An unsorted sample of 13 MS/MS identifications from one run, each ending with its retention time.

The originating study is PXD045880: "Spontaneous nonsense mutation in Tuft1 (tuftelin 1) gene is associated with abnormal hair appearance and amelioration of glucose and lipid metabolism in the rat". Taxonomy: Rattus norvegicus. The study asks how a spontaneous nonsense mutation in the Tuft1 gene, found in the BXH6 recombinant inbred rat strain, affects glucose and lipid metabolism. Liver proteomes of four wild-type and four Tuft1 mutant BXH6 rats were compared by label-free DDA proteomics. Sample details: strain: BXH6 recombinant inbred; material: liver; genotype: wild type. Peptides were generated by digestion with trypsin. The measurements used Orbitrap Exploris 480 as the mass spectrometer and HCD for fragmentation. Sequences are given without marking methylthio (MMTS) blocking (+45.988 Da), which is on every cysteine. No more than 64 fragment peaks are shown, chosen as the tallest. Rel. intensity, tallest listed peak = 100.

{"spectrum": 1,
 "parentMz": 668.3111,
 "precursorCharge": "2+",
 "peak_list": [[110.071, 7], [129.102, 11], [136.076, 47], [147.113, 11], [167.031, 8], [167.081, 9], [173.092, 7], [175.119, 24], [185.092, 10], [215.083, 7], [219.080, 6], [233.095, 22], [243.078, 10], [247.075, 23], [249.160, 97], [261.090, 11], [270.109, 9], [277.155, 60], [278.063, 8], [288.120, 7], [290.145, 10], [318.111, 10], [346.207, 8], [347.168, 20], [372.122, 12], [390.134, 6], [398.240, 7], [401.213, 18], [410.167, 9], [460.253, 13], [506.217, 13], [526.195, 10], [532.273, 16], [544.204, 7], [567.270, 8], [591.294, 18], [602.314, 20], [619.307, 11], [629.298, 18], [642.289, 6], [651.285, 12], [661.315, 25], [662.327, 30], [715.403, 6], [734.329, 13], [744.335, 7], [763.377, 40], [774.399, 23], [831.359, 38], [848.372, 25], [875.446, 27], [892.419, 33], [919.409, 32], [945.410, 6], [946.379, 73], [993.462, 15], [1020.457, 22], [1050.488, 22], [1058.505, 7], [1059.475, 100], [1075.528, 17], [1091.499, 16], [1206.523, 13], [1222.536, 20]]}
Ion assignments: 147.113 [y1]; 346.207 [y3]; 532.273 [y5]; 661.315 [y6]; 774.399 [y7]; 875.446 [y8]; 1075.528 [y10]; 261.090 [b2]; 390.134 [b3]; 129.102 [y1-H2O]; 1058.505 [y10-NH3]; 243.078 [b2-H2O]; 372.122 [b3-H2O]; 544.204 [b5-H2O]; 233.095 [a2]
Proposed peptide: EMEATIEGEAQK
Match probability: 0.99
Further peaks fit a co-eluting peptide: EGTGTETAMIGDR, charge 2, m/z 669.31; its peaks: 175.119 [y1]; 288.120 [b3]; 290.145 [y2]; 347.168 [y3]; 460.253 [y4]; 591.294 [y5]; 662.327 [y6]; 763.377 [y7]; 892.419 [y8]; 993.462 [y9]; 1050.488 [y10]
tR = 38.7 min

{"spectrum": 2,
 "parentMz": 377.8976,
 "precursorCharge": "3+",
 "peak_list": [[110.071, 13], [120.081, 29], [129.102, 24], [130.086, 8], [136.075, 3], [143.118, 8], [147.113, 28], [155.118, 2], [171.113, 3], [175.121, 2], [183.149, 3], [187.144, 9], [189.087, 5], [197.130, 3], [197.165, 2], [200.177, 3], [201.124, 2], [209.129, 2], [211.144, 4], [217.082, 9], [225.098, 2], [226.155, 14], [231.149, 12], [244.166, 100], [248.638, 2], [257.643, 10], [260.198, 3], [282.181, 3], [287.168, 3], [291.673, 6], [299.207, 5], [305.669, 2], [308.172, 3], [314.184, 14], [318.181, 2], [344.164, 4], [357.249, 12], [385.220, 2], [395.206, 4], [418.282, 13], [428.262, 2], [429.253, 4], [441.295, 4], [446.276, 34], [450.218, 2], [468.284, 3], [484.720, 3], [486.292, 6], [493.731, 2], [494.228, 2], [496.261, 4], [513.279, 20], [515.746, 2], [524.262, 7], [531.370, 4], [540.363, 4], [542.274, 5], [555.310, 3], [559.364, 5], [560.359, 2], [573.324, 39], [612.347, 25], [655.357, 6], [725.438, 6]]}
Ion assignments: 147.113 [y1]; 244.166 [y2]; 357.249 [y3]; 486.292 [y4]; 573.324 [y5]; 287.168 [y5²⁺]; 299.207 [b3]; 446.276 [b4]; 559.364 [b5]; 129.102 [y1-H2O]; 130.086 [y1-NH3]; 226.155 [y2-H2O]; 468.284 [y4-H2O]; 555.310 [y5-H2O]; 211.144 [b2-NH3]; 282.181 [b3-NH3]; 428.262 [b4-H2O]; 429.253 [b4-NH3]; 200.177 [a2]; 418.282 [a4]; 143.118 [internal VA-CO]; 171.113 [internal VA]; 189.087 [internal SE-CO]; 201.124 [internal IS]; 217.082 [internal SE]; 318.181 [internal VAF]; 120.081 [immonium F]
Proposed peptide: KVAFISELPK
Match probability: 0.99
tR = 54.6 min

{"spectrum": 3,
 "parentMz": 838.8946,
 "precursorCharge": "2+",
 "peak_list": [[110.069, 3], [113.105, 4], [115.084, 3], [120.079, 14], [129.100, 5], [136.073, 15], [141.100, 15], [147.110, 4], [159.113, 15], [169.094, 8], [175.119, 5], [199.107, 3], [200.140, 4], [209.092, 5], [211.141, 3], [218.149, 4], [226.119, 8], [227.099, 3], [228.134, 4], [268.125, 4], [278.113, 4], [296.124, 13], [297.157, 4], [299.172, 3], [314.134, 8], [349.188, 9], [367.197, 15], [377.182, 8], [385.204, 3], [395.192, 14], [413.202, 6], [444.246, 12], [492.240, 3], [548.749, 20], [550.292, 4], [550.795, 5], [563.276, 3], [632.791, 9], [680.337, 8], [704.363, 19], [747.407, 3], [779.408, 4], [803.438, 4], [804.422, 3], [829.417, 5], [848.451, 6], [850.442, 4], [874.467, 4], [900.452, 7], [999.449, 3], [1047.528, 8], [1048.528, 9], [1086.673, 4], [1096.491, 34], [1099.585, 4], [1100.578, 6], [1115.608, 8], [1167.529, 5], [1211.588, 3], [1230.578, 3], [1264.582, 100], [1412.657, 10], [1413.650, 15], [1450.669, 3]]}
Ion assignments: 175.119 [y1]; 680.337 [y6]; 779.408 [y7]; 850.442 [y8]; 1096.491 [y10]; 548.749 [y10²⁺]; 1167.529 [y11]; 1264.582 [y12]; 632.791 [y12²⁺]; 1450.669 [y14]; 314.134 [b3]; 413.202 [b4]; 209.092 [b2-H2O]; 296.124 [b3-H2O]; 395.192 [b4-H2O]; 492.240 [b5-H2O]; 199.107 [a2]; 377.182 [internal SAAF]; 120.079 [immonium F]
Proposed peptide: EPSVPAPCAVSAAFER
Match probability: 0.99
tR = 94.7 min

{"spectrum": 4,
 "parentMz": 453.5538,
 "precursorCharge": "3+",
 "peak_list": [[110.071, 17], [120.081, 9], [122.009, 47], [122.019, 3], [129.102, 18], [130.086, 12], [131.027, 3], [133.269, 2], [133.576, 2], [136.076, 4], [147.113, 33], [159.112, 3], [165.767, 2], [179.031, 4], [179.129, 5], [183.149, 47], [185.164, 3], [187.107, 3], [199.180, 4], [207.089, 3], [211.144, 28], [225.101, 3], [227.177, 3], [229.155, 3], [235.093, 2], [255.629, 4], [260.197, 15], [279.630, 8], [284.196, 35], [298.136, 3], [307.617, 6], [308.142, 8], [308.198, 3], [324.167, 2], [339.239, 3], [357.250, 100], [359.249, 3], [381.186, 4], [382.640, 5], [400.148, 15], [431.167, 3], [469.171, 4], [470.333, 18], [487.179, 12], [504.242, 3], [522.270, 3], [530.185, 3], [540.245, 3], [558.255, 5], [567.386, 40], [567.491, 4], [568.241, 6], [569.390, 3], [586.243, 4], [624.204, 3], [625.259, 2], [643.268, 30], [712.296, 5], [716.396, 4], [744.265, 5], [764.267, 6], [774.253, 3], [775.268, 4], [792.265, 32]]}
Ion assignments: 147.113 [y1]; 260.197 [y2]; 357.250 [y3]; 179.129 [y3²⁺]; 470.333 [y4]; 567.386 [y5]; 284.196 [y5²⁺]; 400.148 [b3]; 487.179 [b4]; 586.243 [b5]; 643.268 [b6]; 792.265 [b7]; 129.102 [y1-H2O]; 130.086 [y1-NH3]; 339.239 [y3-H2O]; 469.171 [b4-H2O]; 568.241 [b5-H2O]; 625.259 [b6-H2O]; 774.253 [b7-H2O]; 122.009 [a1]; 235.093 [a2]; 558.255 [a5]; 764.267 [a7]; 159.112 [internal SV-CO]; 183.149 [internal PL-CO]; 187.107 [internal SV]; 211.144 [internal PL]; 308.198 [internal PLP]; 324.167 [internal HSV]; 381.186 [internal HSVG]; 110.071 [immonium H]
Proposed peptide: CLHSVGCPLPLK
Match probability: 0.99
tR = 78.6 min

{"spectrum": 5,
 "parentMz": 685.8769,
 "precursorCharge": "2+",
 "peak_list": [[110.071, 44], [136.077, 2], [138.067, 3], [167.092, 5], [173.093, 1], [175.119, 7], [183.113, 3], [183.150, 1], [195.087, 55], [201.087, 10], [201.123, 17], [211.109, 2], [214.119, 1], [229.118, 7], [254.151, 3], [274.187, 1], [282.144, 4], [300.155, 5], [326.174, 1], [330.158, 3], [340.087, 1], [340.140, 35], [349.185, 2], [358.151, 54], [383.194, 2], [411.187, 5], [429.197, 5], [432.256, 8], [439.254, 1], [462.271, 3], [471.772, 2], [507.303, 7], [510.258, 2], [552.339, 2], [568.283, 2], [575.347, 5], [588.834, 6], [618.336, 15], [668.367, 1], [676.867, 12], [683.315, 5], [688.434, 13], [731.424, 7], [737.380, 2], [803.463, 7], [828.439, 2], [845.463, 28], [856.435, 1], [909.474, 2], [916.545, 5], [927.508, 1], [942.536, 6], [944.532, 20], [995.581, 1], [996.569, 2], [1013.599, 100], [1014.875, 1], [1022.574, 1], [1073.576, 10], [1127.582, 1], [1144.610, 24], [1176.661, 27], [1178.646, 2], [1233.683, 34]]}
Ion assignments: 175.119 [y1]; 349.185 [y3]; 462.271 [y4]; 575.347 [y5]; 688.434 [y6]; 803.463 [y7]; 916.545 [y8]; 1013.599 [y9]; 507.303 [y9²⁺]; 1176.661 [y10]; 588.834 [y10²⁺]; 1233.683 [y11]; 195.087 [b2]; 358.151 [b3]; 568.283 [b5]; 683.315 [b6]; 909.474 [b8]; 1022.574 [b9]; 995.581 [y9-H2O]; 996.569 [y9-NH3]; 340.140 [b3-H2O]; 167.092 [a2]; 330.158 [a3]; 676.867 [precursor-H2O²⁺]; 183.113 [internal LS-H2O]; 201.123 [internal LS]; 229.118 [internal ID]; 439.254 [internal PIDI]; 552.339 [internal PIDIL]; 110.071 [immonium H]; 136.077 [immonium Y]
Proposed peptide: HGYPIDILLSSR
Match probability: 0.99
tR = 81.5 min

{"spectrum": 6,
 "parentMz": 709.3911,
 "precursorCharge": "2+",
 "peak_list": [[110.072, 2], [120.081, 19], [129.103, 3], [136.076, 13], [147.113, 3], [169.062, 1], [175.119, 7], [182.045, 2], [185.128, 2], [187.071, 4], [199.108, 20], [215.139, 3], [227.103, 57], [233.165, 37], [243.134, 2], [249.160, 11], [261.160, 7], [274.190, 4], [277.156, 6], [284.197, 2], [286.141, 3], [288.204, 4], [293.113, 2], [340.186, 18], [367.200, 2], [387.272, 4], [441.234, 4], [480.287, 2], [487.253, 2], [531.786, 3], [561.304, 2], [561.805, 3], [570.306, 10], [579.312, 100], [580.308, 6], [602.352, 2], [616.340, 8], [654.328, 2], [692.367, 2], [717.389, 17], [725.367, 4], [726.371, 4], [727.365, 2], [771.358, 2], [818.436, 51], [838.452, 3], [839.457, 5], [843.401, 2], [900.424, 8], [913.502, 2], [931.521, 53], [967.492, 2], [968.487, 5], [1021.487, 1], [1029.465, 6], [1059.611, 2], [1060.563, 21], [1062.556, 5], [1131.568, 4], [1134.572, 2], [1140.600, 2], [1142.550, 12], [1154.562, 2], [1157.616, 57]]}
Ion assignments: 175.119 [y1]; 288.204 [y2]; 387.272 [y3]; 616.340 [y5]; 717.389 [y6]; 818.436 [y7]; 931.521 [y8]; 1060.563 [y9]; 1157.616 [y10]; 579.312 [y10²⁺]; 261.160 [b2]; 487.253 [b4]; 913.502 [y8-H2O]; 570.306 [y10-H2O²⁺]; 233.165 [a2]; 199.108 [internal PE-CO]; 215.139 [internal IT]; 227.103 [internal PE]; 243.134 [internal EI]; 340.186 [internal IPE]; 441.234 [internal PEIT]; 120.081 [immonium F]
Proposed peptide: FIPEITTNDVLR
Match probability: 0.99
Further peaks fit a co-eluting peptide: YILEGSGYFDVR, charge 2, m/z 709.85; its peaks: 274.190 [y2]; 277.156 [b2]; 843.401 [y7]; 900.424 [y8]; 1029.465 [y9]; 1142.550 [y10]
tR = 86.4 min

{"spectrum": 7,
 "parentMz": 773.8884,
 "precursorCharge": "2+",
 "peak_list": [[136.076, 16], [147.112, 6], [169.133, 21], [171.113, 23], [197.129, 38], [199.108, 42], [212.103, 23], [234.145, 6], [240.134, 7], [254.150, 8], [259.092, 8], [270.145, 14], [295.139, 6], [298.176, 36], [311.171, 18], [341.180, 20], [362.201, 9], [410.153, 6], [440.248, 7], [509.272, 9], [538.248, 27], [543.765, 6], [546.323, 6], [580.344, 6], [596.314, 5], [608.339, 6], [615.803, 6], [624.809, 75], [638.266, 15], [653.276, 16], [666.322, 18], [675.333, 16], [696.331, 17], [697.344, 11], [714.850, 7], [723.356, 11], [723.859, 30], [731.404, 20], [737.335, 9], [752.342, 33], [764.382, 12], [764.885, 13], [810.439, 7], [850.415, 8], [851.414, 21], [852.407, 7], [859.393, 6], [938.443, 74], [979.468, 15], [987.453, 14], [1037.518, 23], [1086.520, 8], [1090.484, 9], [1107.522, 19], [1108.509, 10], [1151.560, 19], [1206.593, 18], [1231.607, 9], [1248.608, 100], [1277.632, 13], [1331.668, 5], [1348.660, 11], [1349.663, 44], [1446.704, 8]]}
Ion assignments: 147.112 [y1]; 410.153 [y3]; 638.266 [y5]; 737.335 [y6]; 850.415 [y7]; 979.468 [y8]; 1107.522 [y9]; 1206.593 [y10]; 1277.632 [y11]; 1348.660 [y12]; 723.356 [y13²⁺]; 199.108 [b2]; 270.145 [b3]; 341.180 [b4]; 440.248 [b5]; 697.344 [b7]; 810.439 [b8]; 1090.484 [y9-NH3]; 666.322 [y12-NH3²⁺]; 714.850 [y13-NH3²⁺]; 171.113 [a2]; 764.885 [precursor-H2O²⁺]; 240.134 [internal PAA]
Proposed peptide: TPAAVQELVLDNCK
Match probability: 0.99
Further peaks fit a co-eluting peptide: VPTPNVSVVDLTCR, charge 2, m/z 773.39; its peaks: 197.129 [b2]; 298.176 [b3]; 509.272 [b5]; 538.248 [y4]; 608.339 [b6]; 653.276 [y5]; 752.342 [y6]; 851.414 [y7]; 938.443 [y8]; 1037.518 [y9]; 1151.560 [y10]; 1248.608 [y11]; 1349.663 [y12]; 1446.704 [y13]
tR = 92.5 min

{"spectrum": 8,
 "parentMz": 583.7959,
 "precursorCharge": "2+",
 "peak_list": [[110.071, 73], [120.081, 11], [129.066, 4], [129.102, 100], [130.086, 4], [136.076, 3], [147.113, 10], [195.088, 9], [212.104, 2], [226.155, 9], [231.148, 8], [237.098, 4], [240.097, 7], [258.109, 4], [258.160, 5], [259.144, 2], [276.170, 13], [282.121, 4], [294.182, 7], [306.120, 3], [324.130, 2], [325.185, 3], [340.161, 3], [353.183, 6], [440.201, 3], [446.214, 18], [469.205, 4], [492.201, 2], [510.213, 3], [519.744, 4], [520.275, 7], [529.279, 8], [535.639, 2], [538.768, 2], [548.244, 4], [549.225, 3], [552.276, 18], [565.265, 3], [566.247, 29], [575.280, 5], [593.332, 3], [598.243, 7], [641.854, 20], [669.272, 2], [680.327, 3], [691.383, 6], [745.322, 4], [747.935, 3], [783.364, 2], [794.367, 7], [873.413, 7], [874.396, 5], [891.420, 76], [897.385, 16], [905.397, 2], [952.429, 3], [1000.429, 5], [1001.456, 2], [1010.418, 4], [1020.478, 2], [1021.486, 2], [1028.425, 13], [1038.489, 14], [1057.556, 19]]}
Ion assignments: 147.113 [y1]; 294.182 [y2]; 680.327 [y5]; 794.367 [y6]; 891.420 [y7]; 446.214 [y7²⁺]; 1038.489 [y8]; 519.744 [y8²⁺]; 276.170 [b2]; 873.413 [b7]; 1020.478 [b8]; 129.102 [y1-H2O]; 130.086 [y1-NH3]; 874.396 [y7-NH3]; 258.160 [b2-H2O]; 259.144 [b2-NH3]; 575.280 [precursor-NH3²⁺]; 340.161 [internal PNQ]; 469.205 [internal PNQE]; 598.243 [internal PNQEE]; 120.081 [immonium F]; 1021.486 [b8 M+1]
Proposed peptide: KFPNQEEFK
Match probability: 0.99
tR = 31.4 min

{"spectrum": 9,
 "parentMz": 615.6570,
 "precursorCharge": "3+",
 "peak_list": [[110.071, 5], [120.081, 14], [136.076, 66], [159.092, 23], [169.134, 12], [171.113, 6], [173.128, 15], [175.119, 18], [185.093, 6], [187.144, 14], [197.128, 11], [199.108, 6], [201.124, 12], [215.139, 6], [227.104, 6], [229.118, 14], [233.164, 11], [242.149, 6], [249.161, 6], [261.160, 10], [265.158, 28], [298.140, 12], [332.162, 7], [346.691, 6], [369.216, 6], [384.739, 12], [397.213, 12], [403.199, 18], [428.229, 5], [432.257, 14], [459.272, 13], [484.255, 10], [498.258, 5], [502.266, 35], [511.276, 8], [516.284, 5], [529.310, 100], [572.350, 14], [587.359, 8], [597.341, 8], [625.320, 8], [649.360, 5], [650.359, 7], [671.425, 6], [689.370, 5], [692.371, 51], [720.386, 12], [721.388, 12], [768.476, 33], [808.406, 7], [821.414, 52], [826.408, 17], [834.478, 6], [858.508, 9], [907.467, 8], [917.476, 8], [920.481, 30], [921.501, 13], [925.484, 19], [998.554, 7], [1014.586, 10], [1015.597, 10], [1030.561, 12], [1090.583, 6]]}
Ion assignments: 175.119 [y1]; 432.257 [y4]; 529.310 [y5]; 265.158 [y5²⁺]; 692.371 [y6]; 346.691 [y6²⁺]; 821.414 [y7]; 920.481 [y8]; 1090.583 [y10]; 242.149 [b3]; 428.229 [b4]; 826.408 [b8]; 925.484 [b9]; 808.406 [b8-H2O]; 907.467 [b9-H2O]; 171.113 [internal GL]; 185.093 [internal PS]; 199.108 [internal TP]; 201.124 [internal VE-CO]; 227.104 [internal PE]; 229.118 [internal VE]; 298.140 [internal PEA]; 625.320 [internal PEAVVE]; 136.076 [immonium Y]; 159.092 [immonium W]
Proposed peptide: AGLWTPEAVVEYPSAVR
Match probability: 0.99
tR = 98.3 min

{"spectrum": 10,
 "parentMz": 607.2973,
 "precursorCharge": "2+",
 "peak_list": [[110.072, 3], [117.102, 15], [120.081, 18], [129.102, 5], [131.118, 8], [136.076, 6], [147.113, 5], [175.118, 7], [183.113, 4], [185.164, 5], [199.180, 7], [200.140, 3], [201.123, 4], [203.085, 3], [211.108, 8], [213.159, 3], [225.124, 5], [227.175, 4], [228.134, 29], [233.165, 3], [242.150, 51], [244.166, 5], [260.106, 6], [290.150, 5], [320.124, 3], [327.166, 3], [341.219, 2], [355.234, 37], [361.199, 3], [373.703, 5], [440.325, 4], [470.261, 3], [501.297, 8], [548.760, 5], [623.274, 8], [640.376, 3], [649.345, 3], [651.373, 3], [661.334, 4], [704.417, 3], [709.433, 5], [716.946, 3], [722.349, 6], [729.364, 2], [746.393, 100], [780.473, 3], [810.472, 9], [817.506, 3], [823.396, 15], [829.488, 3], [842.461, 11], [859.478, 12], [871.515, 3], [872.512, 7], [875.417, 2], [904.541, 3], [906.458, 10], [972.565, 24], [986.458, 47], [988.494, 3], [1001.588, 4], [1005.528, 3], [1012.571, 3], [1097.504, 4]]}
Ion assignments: 175.118 [y1]; 361.199 [y2]; 623.274 [y4]; 722.349 [y5]; 823.396 [y6]; 986.458 [y7]; 228.134 [b2]; 1097.504 [y8-NH3]; 548.760 [y8-H2O²⁺]; 211.108 [b2-NH3]; 200.140 [a2]; 136.076 [immonium Y]
Proposed peptide: VQYTVCIWR
Match probability: 0.99
tR = 88.6 min

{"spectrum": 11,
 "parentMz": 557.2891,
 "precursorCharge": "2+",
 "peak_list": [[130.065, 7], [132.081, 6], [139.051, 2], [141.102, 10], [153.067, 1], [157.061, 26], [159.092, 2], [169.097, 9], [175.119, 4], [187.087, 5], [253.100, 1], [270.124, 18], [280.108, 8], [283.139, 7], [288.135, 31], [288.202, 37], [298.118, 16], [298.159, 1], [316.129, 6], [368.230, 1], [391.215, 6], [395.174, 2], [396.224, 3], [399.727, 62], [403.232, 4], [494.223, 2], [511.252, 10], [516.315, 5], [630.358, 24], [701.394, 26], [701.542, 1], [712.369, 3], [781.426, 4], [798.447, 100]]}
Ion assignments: 175.119 [y1]; 288.202 [y2]; 403.232 [y3]; 516.315 [y4]; 630.358 [y5]; 701.394 [y6]; 798.447 [y7]; 399.727 [y7²⁺]; 316.129 [b2]; 781.426 [y7-NH3]; 391.215 [y7-NH3²⁺]; 298.118 [b2-H2O]; 395.174 [b3-H2O]; 288.135 [a2]; 141.102 [internal PA-CO]; 169.097 [internal PA]; 283.139 [internal PAN]; 396.224 [internal PANL]; 511.252 [internal PANLD]; 159.092 [immonium W]
Proposed peptide: EWPANLDLR
Match probability: 0.99
tR = 78.5 min

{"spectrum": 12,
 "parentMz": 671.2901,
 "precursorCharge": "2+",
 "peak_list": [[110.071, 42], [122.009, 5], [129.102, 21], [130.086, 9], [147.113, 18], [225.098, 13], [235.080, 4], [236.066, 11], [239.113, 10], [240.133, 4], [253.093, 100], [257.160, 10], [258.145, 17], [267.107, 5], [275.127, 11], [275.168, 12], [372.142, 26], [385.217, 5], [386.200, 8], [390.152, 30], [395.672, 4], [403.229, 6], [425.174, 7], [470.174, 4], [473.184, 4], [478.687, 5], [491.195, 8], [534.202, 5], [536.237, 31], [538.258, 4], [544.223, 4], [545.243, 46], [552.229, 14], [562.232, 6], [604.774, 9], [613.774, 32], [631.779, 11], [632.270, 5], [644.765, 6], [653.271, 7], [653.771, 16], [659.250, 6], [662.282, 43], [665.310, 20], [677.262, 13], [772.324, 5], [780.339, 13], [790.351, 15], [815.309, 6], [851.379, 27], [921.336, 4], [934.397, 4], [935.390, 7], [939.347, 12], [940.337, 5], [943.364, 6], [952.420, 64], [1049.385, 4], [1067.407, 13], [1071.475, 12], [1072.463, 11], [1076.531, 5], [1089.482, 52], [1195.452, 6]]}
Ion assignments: 147.113 [y1]; 275.168 [y2]; 403.229 [y3]; 552.229 [y4]; 665.310 [y5]; 780.339 [y6]; 851.379 [y7]; 952.420 [y8]; 1089.482 [y9]; 545.243 [y9²⁺]; 613.774 [y10²⁺]; 253.093 [b2]; 390.152 [b3]; 491.195 [b4]; 562.232 [b5]; 677.262 [b6]; 790.351 [b7]; 395.672 [b7²⁺]; 939.347 [b8]; 470.174 [b8²⁺]; 1067.407 [b9]; 534.202 [b9²⁺]; 1195.452 [b10]; 129.102 [y1-H2O]; 130.086 [y1-NH3]; 257.160 [y2-H2O]; 258.145 [y2-NH3]; 385.217 [y3-H2O]; 386.200 [y3-NH3]; 934.397 [y8-H2O]; 935.390 [y8-NH3]; 1071.475 [y9-H2O]; 1072.463 [y9-NH3]; 536.237 [y9-H2O²⁺]; 604.774 [y10-H2O²⁺]; 235.080 [b2-H2O]; 372.142 [b3-H2O]; 473.184 [b4-H2O]; 544.223 [b5-H2O]; 659.250 [b6-H2O]; 772.324 [b7-H2O]; 921.336 [b8-H2O]; 1049.385 [b9-H2O]; 225.098 [a2]; 662.282 [precursor-H2O²⁺]; 239.113 [internal HT]; 275.127 [internal HH]; 425.174 [internal HTAD]; 110.071 [immonium H]
Proposed peptide: DHHTADLCQQK
Match probability: 0.99
tR = 25.5 min

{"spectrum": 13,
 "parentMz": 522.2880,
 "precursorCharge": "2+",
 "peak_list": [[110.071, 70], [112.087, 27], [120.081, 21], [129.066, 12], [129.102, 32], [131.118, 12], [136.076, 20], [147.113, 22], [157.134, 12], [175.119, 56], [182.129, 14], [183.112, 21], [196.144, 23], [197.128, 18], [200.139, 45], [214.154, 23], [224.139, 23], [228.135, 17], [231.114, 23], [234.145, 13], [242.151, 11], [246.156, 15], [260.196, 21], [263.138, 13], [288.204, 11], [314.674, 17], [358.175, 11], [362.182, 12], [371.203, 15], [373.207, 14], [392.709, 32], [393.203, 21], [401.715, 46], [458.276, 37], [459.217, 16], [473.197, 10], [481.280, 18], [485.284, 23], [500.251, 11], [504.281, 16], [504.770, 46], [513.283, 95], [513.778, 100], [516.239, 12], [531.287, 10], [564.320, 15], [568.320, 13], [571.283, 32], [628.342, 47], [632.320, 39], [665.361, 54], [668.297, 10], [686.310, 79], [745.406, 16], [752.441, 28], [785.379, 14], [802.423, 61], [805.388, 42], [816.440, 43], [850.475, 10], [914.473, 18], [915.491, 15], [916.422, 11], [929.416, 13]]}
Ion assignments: 175.119 [y1]; 288.204 [y2]; 564.320 [y4]; 665.361 [y5]; 802.423 [y6]; 401.715 [y6²⁺]; 242.151 [b2]; 392.709 [y6-H2O²⁺]; 393.203 [y6-NH3²⁺]; 224.139 [b2-H2O]; 362.182 [b3-NH3]; 214.154 [a2]; 513.283 [precursor-H2O²⁺]; 513.778 [precursor-NH3²⁺]; 110.071 [immonium H]; 112.087 [immonium R-NH3]; 120.081 [immonium F]
Proposed peptide: QLHTEFLR
Match probability: 0.99
tR = 38.2 min